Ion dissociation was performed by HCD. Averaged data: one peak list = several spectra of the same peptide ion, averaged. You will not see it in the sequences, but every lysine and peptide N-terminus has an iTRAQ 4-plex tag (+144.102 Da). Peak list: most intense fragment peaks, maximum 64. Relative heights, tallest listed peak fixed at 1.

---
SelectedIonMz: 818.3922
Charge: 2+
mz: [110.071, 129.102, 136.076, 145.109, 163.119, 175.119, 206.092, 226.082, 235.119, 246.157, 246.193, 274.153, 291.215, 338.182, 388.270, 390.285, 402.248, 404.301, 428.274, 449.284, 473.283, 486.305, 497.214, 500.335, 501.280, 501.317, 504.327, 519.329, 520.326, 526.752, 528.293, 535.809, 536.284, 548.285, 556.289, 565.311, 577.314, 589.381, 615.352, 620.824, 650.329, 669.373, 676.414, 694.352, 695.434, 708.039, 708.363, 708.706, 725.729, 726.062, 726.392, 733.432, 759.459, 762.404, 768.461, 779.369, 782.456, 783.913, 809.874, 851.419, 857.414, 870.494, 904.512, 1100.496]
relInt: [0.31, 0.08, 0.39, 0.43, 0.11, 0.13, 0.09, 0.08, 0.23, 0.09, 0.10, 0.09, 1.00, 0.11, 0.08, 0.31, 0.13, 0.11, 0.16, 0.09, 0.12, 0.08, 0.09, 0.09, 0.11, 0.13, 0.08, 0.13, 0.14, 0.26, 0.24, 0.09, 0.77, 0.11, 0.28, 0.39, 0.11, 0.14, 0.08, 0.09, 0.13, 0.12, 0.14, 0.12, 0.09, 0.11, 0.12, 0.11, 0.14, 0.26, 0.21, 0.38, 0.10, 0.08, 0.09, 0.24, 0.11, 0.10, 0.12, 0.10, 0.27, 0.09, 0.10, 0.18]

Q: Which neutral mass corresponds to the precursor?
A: 1634.770 Da, the result of (m/z minus 1.00728) times 2.

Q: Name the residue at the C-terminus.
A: Residue: arginine (R).

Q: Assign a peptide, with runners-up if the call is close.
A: IYDNEYENIYR (99%)

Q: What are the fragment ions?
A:
y1: 175.119
y2: 338.182
y4: 565.311
y5: 694.352
y6: 857.414
y8: 1100.496
b3: 536.284
b4: 650.329
b5: 779.369
y4-NH3: 548.285
precursor-NH3++: 809.874
Y immonium: 136.076
intact tag: 145.109

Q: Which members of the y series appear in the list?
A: y1, y2, y4, y5, y6 and y8.